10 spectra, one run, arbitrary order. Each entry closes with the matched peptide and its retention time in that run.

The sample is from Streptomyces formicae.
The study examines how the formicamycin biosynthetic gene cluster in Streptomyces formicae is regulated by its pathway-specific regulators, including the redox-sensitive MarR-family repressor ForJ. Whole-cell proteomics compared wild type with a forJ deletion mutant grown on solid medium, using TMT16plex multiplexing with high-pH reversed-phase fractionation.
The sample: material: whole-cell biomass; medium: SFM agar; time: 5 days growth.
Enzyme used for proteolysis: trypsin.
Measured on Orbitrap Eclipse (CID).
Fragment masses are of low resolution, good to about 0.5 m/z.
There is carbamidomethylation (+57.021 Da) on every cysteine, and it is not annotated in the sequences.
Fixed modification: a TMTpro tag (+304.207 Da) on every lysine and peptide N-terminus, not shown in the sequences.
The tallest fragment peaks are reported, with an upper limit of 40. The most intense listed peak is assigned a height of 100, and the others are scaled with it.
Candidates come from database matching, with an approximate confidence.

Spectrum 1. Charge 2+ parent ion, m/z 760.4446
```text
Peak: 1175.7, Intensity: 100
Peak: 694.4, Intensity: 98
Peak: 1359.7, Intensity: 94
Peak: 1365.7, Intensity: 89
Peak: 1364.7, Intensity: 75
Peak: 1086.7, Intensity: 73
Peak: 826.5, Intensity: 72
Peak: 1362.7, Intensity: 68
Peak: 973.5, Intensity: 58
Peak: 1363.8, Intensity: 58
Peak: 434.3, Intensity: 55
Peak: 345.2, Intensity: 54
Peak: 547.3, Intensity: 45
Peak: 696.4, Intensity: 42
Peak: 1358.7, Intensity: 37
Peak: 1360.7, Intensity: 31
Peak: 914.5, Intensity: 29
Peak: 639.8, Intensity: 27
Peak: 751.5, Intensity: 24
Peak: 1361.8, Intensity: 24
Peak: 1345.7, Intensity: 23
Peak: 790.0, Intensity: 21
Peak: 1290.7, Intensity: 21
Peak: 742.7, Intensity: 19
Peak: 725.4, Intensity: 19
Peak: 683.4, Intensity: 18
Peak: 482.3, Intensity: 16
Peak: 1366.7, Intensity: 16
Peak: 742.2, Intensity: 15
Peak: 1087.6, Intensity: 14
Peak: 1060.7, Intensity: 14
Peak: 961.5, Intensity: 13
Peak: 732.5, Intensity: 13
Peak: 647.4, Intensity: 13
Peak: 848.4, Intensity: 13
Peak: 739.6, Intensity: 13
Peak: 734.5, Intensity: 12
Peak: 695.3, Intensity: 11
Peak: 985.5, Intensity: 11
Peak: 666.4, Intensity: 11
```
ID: EIFPGLVDVAR
Estimated confidence: 99%
Annotated peaks:
  1175.7 b(8)
  694.4 b(3)
  1086.7 y(10)
  826.5 y(8)
  973.5 y(9)
  434.3 b(1)
  345.2 y(3)
  547.3 b(2)
  751.5 p-18(2+)
  1345.7 b(10)
  1087.6 y(10) M+1
  1060.7 b(7)
  961.5 b(6)
  848.4 b(5)
  695.3 b(3) M+1
  666.4 a(3)
tR = 87.8 min

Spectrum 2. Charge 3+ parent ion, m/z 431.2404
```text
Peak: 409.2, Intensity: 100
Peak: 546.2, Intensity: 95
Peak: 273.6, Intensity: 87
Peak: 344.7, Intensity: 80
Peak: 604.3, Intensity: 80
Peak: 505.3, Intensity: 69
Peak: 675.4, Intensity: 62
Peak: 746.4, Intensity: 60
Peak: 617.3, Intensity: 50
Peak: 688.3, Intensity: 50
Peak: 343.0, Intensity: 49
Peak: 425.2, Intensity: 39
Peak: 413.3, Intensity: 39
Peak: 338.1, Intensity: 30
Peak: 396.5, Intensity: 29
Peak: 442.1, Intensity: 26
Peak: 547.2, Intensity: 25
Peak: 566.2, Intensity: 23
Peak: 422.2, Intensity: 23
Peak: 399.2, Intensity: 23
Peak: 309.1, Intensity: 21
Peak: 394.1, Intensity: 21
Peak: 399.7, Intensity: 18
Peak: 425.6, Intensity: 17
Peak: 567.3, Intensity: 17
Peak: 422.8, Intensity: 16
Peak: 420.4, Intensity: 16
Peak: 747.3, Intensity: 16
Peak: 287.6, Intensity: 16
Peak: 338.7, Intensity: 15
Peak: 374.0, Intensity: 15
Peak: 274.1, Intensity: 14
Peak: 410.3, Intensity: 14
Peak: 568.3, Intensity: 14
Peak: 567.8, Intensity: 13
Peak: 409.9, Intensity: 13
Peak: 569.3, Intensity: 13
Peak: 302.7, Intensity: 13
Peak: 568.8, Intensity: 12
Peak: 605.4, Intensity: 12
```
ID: EAVAAHFSR
Estimated confidence: 99%
Annotated peaks:
  409.2 y(3)
  546.2 y(4)
  273.6 y(4)(2+)
  344.7 y(6)(2+)
  604.3 b(3)
  505.3 b(2)
  675.4 b(4)
  746.4 b(5)
  617.3 y(5)
  688.3 y(6)
  425.2 p-18(3+)
  338.1 b(4)(2+)
  442.1 b(6)(2+)
  547.2 y(4) M+1
  309.1 y(5)(2+)
  394.1 y(7)(2+)
  747.3 b(5) M+1
  374.0 b(5)(2+)
  605.4 b(3) M+1
tR = 46.2 min

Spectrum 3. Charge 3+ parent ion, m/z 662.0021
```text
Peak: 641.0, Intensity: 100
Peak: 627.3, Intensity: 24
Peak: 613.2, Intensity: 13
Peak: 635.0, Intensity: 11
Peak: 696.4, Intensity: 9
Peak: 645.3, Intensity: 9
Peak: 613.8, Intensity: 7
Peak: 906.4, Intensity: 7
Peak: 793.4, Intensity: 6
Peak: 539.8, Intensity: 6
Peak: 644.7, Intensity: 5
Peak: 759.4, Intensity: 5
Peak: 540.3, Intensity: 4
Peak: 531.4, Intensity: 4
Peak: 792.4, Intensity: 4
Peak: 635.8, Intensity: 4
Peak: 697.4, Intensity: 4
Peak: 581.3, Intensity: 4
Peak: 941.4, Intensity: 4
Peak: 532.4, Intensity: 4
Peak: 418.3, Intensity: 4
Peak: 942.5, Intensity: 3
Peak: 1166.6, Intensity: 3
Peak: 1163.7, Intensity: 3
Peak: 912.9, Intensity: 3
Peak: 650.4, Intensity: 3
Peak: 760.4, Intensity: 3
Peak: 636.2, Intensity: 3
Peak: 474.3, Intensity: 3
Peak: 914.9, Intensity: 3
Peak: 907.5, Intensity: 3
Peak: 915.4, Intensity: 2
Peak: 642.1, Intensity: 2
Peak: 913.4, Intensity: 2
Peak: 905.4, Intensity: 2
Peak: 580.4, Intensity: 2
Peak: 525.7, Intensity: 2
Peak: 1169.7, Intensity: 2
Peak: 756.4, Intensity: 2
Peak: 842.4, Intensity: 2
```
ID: LYDTSGHM[Oxidation]VWIGER
Estimated confidence: 99%
Annotated peaks:
  613.2 b(8)(2+)
  696.4 b(3)
  645.3 y(11)(2+)
  906.4 y(7)
  539.8 b(7)(2+)
  759.4 y(6)
  697.4 b(3) M+1
  581.3 b(2)
  941.4 b(6)
  418.3 b(1)
  760.4 y(6) M+1
  474.3 y(4)
  907.5 y(7) M+1
  913.4 a(6)
  905.4 b(13)(2+)
tR = 66.8 min

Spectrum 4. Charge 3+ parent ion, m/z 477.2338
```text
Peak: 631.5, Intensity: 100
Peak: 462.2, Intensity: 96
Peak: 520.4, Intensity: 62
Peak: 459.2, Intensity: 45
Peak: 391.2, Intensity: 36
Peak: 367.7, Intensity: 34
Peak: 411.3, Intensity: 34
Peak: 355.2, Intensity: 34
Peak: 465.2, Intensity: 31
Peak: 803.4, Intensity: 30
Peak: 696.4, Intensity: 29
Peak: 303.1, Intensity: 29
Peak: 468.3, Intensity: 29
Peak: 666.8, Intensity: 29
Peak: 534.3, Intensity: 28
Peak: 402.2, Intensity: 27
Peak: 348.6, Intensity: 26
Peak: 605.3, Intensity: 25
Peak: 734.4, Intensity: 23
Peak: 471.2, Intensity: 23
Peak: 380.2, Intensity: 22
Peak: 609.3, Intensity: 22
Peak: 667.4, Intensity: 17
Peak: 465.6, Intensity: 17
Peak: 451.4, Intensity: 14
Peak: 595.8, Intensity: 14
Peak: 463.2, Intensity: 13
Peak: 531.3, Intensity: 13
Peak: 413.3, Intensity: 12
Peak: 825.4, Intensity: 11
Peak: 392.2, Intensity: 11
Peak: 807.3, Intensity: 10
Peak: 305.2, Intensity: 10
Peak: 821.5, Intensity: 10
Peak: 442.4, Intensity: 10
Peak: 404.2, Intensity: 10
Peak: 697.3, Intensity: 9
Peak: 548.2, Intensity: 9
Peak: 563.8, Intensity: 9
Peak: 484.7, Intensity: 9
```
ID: NDAESFASER
Estimated confidence: 99%
Annotated peaks:
  462.2 y(4)
  520.4 b(7)(2+)
  391.2 y(3)
  411.3 b(5)(2+)
  696.4 y(6)
  534.3 b(2)
  402.2 b(5)-18(2+)
  348.6 y(6)(2+)
  605.3 b(3)
  734.4 b(4)
  471.2 p-18(3+)
  609.3 y(5)
  463.2 y(4) M+1
  413.3 y(7)(2+)
  825.4 y(7)
  392.2 y(3) M+1
  305.2 y(5)(2+)
  821.5 b(5)
  697.3 y(6) M+1
  563.8 b(8)(2+)
  484.7 b(6)(2+)
tR = 46.6 min

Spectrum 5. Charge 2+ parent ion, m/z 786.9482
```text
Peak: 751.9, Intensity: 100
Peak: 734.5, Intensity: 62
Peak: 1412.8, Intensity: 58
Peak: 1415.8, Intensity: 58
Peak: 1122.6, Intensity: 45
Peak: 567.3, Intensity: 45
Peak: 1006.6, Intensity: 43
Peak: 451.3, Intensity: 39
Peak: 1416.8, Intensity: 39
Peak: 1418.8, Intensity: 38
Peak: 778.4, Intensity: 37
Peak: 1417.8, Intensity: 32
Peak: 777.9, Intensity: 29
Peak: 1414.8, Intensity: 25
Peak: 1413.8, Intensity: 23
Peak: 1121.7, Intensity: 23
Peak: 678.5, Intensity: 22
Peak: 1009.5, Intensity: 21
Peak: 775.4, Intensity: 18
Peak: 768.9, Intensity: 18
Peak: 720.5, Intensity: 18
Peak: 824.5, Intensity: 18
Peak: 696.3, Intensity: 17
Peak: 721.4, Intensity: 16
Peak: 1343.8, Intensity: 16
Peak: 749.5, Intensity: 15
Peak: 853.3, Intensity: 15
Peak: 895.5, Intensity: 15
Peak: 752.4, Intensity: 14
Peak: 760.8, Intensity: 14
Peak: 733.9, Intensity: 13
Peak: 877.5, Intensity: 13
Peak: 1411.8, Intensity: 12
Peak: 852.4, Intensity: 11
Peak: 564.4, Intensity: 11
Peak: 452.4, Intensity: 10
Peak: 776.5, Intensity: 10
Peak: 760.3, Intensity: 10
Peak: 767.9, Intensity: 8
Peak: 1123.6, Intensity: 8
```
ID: FDEQANIK
Estimated confidence: 99%
Annotated peaks:
  1122.6 b(7)
  567.3 b(2)
  1006.6 y(6)
  451.3 y(1)
  778.4 p-18(2+)
  1121.7 y(7)
  678.5 y(3)
  1009.5 b(6)
  824.5 b(4)
  696.3 b(3)
  749.5 y(4)
  895.5 b(5)
  877.5 y(5)
  564.4 y(2)
  1123.6 b(7) M+1
tR = 61.9 min

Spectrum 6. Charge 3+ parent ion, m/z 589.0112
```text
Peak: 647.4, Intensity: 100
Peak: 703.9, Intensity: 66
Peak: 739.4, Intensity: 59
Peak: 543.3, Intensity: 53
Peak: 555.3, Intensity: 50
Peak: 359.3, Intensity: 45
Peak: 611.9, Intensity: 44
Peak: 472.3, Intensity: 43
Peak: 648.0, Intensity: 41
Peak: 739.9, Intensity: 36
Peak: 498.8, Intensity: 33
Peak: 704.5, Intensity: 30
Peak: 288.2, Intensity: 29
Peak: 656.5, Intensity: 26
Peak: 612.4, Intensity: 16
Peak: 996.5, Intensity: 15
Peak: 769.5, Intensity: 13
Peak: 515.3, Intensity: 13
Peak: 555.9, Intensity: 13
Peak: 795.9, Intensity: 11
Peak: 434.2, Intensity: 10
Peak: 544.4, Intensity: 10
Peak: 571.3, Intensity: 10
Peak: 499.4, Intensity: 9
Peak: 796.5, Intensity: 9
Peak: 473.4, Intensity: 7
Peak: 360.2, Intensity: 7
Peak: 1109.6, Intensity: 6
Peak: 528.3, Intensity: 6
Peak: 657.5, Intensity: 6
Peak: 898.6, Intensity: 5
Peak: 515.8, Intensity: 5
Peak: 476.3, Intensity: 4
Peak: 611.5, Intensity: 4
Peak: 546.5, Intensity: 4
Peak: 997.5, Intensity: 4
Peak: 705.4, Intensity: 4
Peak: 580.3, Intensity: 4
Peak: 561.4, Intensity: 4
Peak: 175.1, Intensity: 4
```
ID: GEGVGYELLALALR
Estimated confidence: 99%
Annotated peaks:
  647.4 b(4) or b(10)(2+)
  703.9 b(11)(2+)
  739.4 b(12)(2+)
  543.3 y(5)
  555.3 b(8)(2+)
  359.3 y(3)
  611.9 b(9)(2+)
  472.3 y(4)
  498.8 b(7)(2+)
  704.5 b(5)
  288.2 y(2)
  656.5 y(6)
  996.5 b(7)
  769.5 y(7)
  795.9 b(13)(2+)
  434.2 b(6)(2+)
  544.4 y(5) M+1
  360.2 y(3) M+1
  1109.6 b(8)
  657.5 y(6) M+1
  898.6 y(8)
  546.5 b(8)-18(2+)
  997.5 b(7) M+1
  705.4 b(5) M+1
  175.1 y(1)
tR = 105.6 min

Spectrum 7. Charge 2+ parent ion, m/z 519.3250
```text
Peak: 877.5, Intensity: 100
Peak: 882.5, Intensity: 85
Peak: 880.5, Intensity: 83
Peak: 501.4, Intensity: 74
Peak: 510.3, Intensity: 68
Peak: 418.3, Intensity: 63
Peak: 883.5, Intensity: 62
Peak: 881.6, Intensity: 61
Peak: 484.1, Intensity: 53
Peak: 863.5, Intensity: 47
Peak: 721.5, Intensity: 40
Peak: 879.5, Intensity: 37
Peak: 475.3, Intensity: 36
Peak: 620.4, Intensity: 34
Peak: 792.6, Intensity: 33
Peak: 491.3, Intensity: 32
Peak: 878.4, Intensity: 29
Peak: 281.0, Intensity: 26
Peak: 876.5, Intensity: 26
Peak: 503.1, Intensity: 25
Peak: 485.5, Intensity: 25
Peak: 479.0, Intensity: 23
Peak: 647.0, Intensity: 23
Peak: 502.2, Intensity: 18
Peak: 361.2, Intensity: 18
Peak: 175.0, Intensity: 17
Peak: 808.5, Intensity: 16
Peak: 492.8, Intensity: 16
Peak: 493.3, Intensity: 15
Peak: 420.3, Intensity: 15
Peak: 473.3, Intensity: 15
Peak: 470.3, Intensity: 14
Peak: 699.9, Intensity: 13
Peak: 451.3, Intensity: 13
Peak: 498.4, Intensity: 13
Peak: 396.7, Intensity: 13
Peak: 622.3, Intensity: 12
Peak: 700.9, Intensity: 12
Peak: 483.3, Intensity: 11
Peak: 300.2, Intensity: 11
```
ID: LFGVAAR
Estimated confidence: 99%
Annotated peaks:
  510.3 p-18(2+)
  418.3 b(1)
  863.5 b(6)
  721.5 b(4)
  620.4 y(6)
  792.6 b(5)
  175.0 y(1)
  473.3 y(5)
  622.3 b(3)
  300.2 y(3)-17
tR = 68.2 min

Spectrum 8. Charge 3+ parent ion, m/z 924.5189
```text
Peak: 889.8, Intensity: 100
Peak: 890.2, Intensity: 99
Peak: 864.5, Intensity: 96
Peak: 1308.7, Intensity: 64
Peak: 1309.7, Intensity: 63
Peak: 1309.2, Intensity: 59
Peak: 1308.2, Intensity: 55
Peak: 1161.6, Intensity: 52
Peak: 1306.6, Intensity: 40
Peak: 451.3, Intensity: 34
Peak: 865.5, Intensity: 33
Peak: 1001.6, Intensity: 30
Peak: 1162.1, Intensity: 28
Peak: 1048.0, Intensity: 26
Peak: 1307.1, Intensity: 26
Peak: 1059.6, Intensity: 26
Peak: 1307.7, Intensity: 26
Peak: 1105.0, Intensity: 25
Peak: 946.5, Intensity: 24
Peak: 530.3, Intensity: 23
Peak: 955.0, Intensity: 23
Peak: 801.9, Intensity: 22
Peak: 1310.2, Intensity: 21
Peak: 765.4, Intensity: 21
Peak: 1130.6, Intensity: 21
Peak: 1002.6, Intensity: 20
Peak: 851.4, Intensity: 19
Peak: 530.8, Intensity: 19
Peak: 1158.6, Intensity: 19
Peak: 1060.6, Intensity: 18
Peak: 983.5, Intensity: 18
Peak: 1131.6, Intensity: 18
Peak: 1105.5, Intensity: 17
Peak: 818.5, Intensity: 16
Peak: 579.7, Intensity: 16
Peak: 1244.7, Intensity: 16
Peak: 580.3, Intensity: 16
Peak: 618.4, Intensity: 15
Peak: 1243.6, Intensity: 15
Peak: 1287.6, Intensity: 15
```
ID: AIEAEQIVEQLLEHGENIK
Estimated confidence: 99%
Annotated peaks:
  864.5 y(5)
  1161.6 b(18)(2+)
  451.3 y(1)
  865.5 y(5) M+1
  1001.6 y(6)
  1048.0 b(16)(2+)
  1059.6 b(7)
  1105.0 b(17)(2+)
  946.5 b(6)
  530.3 b(7)(2+)
  955.0 b(14)(2+)
  765.4 b(11)(2+)
  1130.6 y(7)
  1002.6 y(6) M+1
  1158.6 b(8)
  1060.6 b(7) M+1
  983.5 y(6)-18 or b(15)(2+)
  1131.6 y(7) M+1
  818.5 b(5)
  618.4 b(3)
  1243.6 y(8)
  1287.6 b(9)
tR = 105.9 min

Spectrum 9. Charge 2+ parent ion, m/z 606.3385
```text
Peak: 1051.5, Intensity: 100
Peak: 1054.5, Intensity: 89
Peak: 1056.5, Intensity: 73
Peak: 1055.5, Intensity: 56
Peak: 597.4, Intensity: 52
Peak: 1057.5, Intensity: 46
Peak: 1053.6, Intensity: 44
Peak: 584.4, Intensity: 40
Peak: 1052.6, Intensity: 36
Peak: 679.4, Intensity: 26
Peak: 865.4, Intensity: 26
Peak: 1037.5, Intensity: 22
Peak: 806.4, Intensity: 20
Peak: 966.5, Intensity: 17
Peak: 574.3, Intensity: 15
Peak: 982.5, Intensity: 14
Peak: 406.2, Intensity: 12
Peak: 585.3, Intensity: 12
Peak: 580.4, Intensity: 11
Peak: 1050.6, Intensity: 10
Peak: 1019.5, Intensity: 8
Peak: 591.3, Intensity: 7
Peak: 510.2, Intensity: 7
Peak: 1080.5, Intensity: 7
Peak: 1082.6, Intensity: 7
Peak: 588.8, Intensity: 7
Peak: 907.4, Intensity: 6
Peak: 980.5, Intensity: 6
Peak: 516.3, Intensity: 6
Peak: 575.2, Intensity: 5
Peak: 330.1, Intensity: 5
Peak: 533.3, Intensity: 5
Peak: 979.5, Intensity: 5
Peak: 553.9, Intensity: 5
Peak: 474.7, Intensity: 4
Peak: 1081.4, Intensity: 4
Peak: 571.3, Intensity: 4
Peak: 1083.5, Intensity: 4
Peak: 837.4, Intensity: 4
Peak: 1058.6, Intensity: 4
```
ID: TSSVWTAR
Estimated confidence: 99%
Annotated peaks:
  597.4 p-18(2+)
  679.4 b(4)
  865.4 b(5)
  1037.5 b(7)
  806.4 y(7)
  966.5 b(6)
  406.2 b(1)
  580.4 b(3)
  1019.5 b(7)-18
  516.3 y(4)-17
  330.1 y(3)-17
  533.3 y(4)
  837.4 a(5)
tR = 53.7 min

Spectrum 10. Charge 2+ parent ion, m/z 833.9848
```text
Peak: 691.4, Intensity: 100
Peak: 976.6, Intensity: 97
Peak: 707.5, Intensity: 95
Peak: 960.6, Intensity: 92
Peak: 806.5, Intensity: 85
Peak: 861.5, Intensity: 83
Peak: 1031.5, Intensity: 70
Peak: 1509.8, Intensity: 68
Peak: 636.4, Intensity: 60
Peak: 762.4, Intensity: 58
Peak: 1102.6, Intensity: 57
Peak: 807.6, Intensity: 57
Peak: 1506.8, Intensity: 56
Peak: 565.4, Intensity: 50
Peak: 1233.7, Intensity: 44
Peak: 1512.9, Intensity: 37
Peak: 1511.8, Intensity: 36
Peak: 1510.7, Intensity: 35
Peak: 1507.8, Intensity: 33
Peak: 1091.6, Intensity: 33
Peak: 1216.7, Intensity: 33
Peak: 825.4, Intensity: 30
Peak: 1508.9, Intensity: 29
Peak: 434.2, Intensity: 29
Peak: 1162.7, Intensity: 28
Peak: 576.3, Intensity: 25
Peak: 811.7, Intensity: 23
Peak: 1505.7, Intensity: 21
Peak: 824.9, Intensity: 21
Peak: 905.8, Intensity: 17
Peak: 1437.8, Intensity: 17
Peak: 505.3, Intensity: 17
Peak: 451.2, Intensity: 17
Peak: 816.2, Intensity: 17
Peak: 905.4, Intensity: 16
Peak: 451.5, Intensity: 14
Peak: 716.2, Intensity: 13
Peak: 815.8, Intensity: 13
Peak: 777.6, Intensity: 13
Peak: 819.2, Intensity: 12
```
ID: EAADAVVAANK
Estimated confidence: 99%
Annotated peaks:
  691.4 b(4)
  976.6 y(7)
  707.5 y(4)
  960.6 b(7)
  806.5 y(5)
  861.5 b(6)
  1031.5 b(8)
  636.4 y(3)
  762.4 b(5)
  1102.6 b(9)
  807.6 y(5) M+1
  565.4 y(2)
  1233.7 y(10)
  1091.6 y(8)
  1216.7 b(10)
  825.4 p-18(2+)
  434.2 b(1)
  1162.7 y(9)
  576.3 b(3)
  505.3 b(2)
  451.2 y(1)
  905.4 y(6)
tR = 56.7 min